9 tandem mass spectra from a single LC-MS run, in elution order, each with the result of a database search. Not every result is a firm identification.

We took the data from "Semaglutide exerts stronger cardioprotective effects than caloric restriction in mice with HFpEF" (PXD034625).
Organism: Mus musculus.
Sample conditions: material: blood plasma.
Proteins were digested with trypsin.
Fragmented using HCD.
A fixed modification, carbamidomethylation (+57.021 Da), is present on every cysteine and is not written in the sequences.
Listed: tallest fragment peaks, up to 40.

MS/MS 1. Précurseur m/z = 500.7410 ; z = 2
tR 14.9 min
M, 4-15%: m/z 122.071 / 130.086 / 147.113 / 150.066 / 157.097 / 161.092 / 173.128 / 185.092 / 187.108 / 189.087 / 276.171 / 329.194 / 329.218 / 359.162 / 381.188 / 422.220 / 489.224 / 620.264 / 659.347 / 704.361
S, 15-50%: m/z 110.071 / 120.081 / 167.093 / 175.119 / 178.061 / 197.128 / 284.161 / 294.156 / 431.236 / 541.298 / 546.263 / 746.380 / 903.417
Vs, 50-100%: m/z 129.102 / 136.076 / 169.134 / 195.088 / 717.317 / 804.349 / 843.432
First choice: PVSPMCPGR
Reliability: 0.99
Formula: C41H69N13O12S2
Error: +4.4 ppm
Protein: Alpha-2-HS-glycoprotein (Ahsg, P29699)
Neutral mass: 999.467 Da
Peaks accounted for:
| m/z | ion |
|---|---|
| 169.134 | a2 |
| 175.119 | y1 |
| 197.128 | b2 |
| 284.161 | b3 |
| 329.194 | y3 |
| 359.162 | y6²⁺ |
| 489.224 | y4 |
| 620.264 | y5 |
| 717.317 | y6 |
| 804.349 | y7 |
| 903.417 | y8 |

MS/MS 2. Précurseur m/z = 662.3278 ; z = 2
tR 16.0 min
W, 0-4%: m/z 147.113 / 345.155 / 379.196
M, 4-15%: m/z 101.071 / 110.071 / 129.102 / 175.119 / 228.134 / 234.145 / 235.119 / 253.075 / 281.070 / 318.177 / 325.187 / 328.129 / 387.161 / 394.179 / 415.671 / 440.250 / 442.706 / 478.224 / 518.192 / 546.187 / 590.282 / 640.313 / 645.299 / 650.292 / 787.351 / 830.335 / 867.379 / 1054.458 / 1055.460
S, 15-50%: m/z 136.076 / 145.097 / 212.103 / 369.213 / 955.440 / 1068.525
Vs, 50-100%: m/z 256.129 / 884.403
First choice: [+26.0157]-TQLAPHSEQMR
Reliability: 0.80
Neutral mass: 1322.641 Da
Peaks accounted for:
| m/z | ion |
|---|---|
| 101.071 | imm Q |
| 110.071 | imm H |
| 175.119 | y1 |
| 228.134 | a2 |
| 235.119 | internal-PH |
| 256.129 | b2 |
| 369.213 | b3 |
| 394.179 | y6²⁺ |
| 440.250 | b4 |
| 442.706 | y7²⁺ |
| 478.224 | y8²⁺ |
| 590.282 | y10-NH3²⁺ |
| 650.292 | y5 |
| 787.351 | y6 |
| 867.379 | y7-NH3 |
| 884.403 | y7 |
| 955.440 | y8 |
| 1068.525 | y9 |

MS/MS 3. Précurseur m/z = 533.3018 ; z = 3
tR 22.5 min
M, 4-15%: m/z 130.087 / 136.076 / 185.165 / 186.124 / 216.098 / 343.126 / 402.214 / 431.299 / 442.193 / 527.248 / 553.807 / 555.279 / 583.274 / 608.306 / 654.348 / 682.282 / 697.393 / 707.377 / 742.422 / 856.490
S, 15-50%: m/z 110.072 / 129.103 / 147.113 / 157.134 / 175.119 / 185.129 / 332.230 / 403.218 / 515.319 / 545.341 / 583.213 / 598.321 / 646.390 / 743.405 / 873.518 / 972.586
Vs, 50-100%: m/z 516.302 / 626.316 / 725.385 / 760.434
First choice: AIS[-18.0106]ESGVVINTNVGKK
Reliability: 0.35
Other possibilities: AISES[-18.0106]GVVINTNVGKK, 0.35; AISE[-18.0106]SGVVINTNVGKK, 0.15
Protein: Carboxylesterase 1C (Ces1c, P23953)
Neutral mass: 1596.884 Da
Peaks accounted for for the leading candidate:
| m/z | ion |
|---|---|
| 129.103 | y1-H2O |
| 130.087 | y1-NH3 |
| 147.113 | y1 |
| 157.134 | a2 |
| 185.129 | b2 |
| 186.124 | internal-GK |
| 216.098 | internal-NT |
| 332.230 | y3 |
| 343.126 | internal-S[-18.0106]ESG |
| 431.299 | y4 |
| 527.248 | b6 |
| 545.341 | y5 |
| 598.321 | a7 |
| 608.306 | b7-H2O |
| 626.316 | b7 |
| 646.390 | y6 |
| 697.393 | a8 |
| 725.385 | b8 |
| 742.422 | y7-H2O |
| 743.405 | y7-NH3 |
| 760.434 | y7 |
| 856.490 | y8-NH3 |
| 873.518 | y8 |
| 972.586 | y9 |

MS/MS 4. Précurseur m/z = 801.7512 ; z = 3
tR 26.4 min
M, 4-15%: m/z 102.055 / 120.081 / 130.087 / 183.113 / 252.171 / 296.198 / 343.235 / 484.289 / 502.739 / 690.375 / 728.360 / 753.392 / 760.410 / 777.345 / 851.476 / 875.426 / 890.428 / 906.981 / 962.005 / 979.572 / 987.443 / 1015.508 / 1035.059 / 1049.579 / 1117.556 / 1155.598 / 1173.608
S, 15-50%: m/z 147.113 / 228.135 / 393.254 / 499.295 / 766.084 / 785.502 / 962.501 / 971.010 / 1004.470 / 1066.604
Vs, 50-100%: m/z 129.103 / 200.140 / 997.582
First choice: no peptide assigned
Neutral mass: 2402.232 Da

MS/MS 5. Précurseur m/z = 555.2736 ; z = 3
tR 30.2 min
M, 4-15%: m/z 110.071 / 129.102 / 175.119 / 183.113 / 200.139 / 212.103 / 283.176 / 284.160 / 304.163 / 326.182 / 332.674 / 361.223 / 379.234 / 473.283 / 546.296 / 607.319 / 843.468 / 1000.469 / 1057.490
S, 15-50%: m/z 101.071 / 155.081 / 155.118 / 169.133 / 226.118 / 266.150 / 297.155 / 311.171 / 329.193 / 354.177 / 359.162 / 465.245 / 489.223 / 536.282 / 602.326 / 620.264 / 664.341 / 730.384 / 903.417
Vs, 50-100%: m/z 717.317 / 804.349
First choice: [+26.0157]-VGQPGAAGPVSPMCPGR
Reliability: 0.85
Error: +1.2 ppm
Protein: Alpha-2-HS-glycoprotein (Ahsg, P29699)
Neutral mass: 1662.799 Da
Peaks accounted for:
| m/z | ion |
|---|---|
| 101.071 | imm Q |
| 155.081 | internal-PG |
| 155.118 | a2 |
| 175.119 | y1 |
| 183.113 | b2 |
| 226.118 | internal-QP |
| 266.150 | internal-PVS-H2O |
| 283.176 | a3 |
| 284.160 | internal-PVS |
| 297.155 | internal-PGAA |
| 311.171 | b3 |
| 329.193 | y3 |
| 354.177 | internal-QPGA |
| 359.162 | y6²⁺ |
| 465.245 | b5 |
| 489.223 | y4 |
| 536.282 | b6 |
| 607.319 | b7 |
| 620.264 | y5 |
| 664.341 | b8 |
| 717.317 | y6 |
| 804.349 | y7 |
| 903.417 | y8 |
| 1000.469 | y9 |
| 1057.490 | y10 |

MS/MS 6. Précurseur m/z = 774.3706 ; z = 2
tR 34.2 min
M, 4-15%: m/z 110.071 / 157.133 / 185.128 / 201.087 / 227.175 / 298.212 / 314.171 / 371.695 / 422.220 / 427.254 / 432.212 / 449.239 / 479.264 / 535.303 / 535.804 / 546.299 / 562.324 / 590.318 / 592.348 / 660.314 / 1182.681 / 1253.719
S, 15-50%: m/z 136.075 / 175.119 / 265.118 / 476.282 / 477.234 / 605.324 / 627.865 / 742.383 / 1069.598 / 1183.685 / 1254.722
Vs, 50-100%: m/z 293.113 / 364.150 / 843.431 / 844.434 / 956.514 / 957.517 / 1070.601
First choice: unassigned
Neutral mass: 1546.727 Da

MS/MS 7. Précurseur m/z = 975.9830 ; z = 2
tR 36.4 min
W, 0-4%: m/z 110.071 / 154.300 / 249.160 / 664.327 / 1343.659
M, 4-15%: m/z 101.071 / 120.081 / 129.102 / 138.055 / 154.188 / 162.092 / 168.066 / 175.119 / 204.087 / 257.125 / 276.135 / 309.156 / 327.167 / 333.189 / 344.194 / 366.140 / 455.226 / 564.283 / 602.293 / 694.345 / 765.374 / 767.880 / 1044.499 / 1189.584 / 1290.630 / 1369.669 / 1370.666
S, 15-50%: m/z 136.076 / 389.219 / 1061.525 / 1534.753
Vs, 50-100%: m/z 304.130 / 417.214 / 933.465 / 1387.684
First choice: [+26.0157]-GGYIFPTQQPATTTEASR
Reliability: 0.85
Error: +1.6 ppm
Protein: Sucrase-isomaltase, intestinal (Mgam, A0A571BF69)
Neutral mass: 1949.951 Da
Peaks accounted for:
| m/z | ion |
|---|---|
| 101.071 | imm Q |
| 120.081 | imm F |
| 136.076 | imm Y |
| 175.119 | y1 |
| 257.125 | internal-QQ |
| 276.135 | a3 |
| 304.130 | b3 |
| 309.156 | internal-PTQ-H2O |
| 327.167 | internal-PTQ |
| 333.189 | y3 |
| 389.219 | a4 |
| 417.214 | b4 |
| 455.226 | internal-PTQQ |
| 564.283 | b5 |
| 664.327 | y6 |
| 694.345 | y13²⁺ |
| 765.374 | y7 |
| 767.880 | y14²⁺ |
| 933.465 | y9 |
| 1044.499 | y10-NH3 |
| 1061.525 | y10 |
| 1189.584 | y11 |
| 1290.630 | y12 |
| 1369.669 | y13-H2O |
| 1370.666 | b13-H2O |
| 1387.684 | y13 |
| 1534.753 | y14 |

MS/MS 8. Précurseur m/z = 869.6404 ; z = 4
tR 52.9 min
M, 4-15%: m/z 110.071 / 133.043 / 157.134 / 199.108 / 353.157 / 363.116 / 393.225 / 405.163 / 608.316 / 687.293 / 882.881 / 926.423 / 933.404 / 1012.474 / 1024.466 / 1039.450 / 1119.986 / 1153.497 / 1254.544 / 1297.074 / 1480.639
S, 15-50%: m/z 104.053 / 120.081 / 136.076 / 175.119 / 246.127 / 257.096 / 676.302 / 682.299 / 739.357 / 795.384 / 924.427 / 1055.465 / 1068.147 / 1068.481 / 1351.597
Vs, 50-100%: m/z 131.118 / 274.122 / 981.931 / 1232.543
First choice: LCMAALSHQPQEFPTYVEPTNDEICEAFR with a sodium ion in place of a proton (+21.982 Da) (unlocalised)
Reliability: 0.90
Protein: Vitamin D-binding protein (Gc, P21614)
Neutral mass: 3474.532 Da
Peaks accounted for:
| m/z | ion |
|---|---|
| 104.053 | imm M |
| 110.071 | imm H |
| 120.081 | imm F |
| 133.043 | imm C(cam) |
| 136.076 | imm Y |
| 175.119 | y1 |
| 199.108 | internal-PT |
| 246.127 | a2 |
| 274.122 | b2 |
| 353.157 | internal-SHQ |
| 363.116 | internal-CMA |
| 393.225 | y3 |
| 405.163 | b3 |
| 676.302 | y11²⁺ |
| 682.299 | y5 |
| 795.384 | y6 |
| 882.881 | y14²⁺ |
| 924.427 | y7 |
| 933.404 | y15²⁺ |
| 981.931 | y16²⁺ |
| 1012.474 | b9 |
| 1024.466 | y26³⁺ |
| 1039.450 | y8 |
| 1055.465 | y17²⁺ |
| 1068.147 | y27³⁺ |
| 1068.481 | y27³⁺ iso1 |
| 1119.986 | y18²⁺ |
| 1153.497 | y9 |
| 1232.543 | y20²⁺ |
| 1254.544 | y10 |
| 1351.597 | y11 |

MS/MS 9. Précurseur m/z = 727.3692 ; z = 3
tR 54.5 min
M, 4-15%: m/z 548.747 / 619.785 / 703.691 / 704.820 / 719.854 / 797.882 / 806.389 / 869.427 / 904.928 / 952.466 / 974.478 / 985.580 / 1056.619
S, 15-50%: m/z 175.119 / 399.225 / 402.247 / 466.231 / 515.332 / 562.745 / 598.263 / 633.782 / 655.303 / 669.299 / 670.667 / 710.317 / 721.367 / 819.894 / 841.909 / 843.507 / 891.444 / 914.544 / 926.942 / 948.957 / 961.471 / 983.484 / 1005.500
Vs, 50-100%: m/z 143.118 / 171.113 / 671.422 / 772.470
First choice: AVLDVAETGTEAAAATGVIGGIR, carrying a potassium ion in place of a proton (+37.956 Da) at an undetermined site
Reliability: 0.90
Protein: Serine protease inhibitor A3K (Serpina3k, P07759)
Neutral mass: 2179.086 Da
Peaks accounted for:
| m/z | ion |
|---|---|
| 143.118 | a2 |
| 171.113 | b2 |
| 175.119 | y1 |
| 399.225 | b4 |
| 402.247 | y4 |
| 515.332 | y5 |
| 670.667 | y21³⁺ |
| 671.422 | y7 |
| 703.691 | y22³⁺ |
| 721.367 | parent-H2O³⁺ |
| 772.470 | y8 |
| 797.882 | y17-NH3²⁺ |
| 806.389 | y17²⁺ |
| 841.909 | y18²⁺ |
| 843.507 | y9 |
| 891.444 | y19²⁺ |
| 914.544 | y10 |
| 948.957 | y20²⁺ |
| 985.580 | y11 |
| 1005.500 | y21²⁺ |
| 1056.619 | y12 |